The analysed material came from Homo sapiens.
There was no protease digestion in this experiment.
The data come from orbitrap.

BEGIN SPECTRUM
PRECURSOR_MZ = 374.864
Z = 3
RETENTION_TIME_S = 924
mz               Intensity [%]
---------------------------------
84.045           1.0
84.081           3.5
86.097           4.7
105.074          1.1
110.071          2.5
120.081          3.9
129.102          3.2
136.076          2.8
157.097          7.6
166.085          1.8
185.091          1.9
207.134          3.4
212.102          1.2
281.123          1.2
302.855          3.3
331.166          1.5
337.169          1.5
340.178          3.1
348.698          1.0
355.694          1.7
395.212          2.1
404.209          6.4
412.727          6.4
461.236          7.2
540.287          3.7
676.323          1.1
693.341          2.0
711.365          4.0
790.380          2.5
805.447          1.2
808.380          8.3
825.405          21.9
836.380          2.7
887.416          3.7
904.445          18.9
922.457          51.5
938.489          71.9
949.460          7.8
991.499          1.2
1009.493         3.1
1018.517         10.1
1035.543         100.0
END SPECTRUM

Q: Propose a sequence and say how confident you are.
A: SPNQRHRDL, 99%

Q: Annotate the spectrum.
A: 1035.543 = y8, 938.489 = y7, 1018.517 = y8-NH3, 157.097 = a2, 461.236 = y7-NH3(2+), 412.727 = y6(2+), 404.209 = y6-NH3(2+), 86.097 = immonium L/I, 540.287 = y4, 110.071 = immonium H, 185.091 = b2, 281.123 = b3-H2O, 212.102 = int. PN, 84.045 = immonium Q-NH3, 348.698 = y5(2+)

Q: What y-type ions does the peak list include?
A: y4, y5, y6, y7 and y8.

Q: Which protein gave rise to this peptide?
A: Homocysteine-responsive endoplasmic reticulum-resident ubiquitin-like domain member 1 protein (HERPUD1, Q15011), residues 16 to 24.

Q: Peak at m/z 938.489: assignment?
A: mz=938.489; ion=y7; description=the last 7 residues (NQRHRDL), charge 1+

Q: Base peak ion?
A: The identity of the m/z 1035.543 peak is y8: the last 8 residues (PNQRHRDL), charge 1+.